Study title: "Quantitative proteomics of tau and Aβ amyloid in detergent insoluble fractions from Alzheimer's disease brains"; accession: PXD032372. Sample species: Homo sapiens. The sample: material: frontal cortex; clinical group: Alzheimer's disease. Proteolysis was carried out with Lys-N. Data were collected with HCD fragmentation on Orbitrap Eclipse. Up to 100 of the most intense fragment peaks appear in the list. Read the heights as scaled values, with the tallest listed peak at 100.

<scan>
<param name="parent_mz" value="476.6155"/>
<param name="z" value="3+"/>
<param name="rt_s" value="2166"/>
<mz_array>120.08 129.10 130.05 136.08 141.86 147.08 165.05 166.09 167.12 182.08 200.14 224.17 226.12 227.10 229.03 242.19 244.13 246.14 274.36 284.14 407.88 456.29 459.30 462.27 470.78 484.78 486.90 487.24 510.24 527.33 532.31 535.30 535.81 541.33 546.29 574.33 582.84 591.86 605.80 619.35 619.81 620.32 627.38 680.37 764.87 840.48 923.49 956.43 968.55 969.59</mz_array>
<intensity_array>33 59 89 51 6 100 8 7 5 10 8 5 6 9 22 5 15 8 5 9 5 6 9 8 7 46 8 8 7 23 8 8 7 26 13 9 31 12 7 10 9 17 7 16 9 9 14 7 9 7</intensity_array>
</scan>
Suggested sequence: KLTQRQVNITVQ
Assignment confidence: almost certain
Alternatives: nothing close
Precursor error: -0.7 ppm | Cleavages seen: 6 of 11 | Species: Homo sapiens | Measured neutral mass: 1426.825 Da | Residues the ladder does not order: K1-L2, T3-R5, Q6-N8
Peak identities: y1-17 at 130.05, y1 at 147.08, b2-18 at 224.17, b2 at 242.19, y2 at 246.14, b8^2 at 484.78, b9^2 at 541.33, b10-18^2 at 582.84, b10^2 at 591.86, b5 at 627.38, b8 at 968.55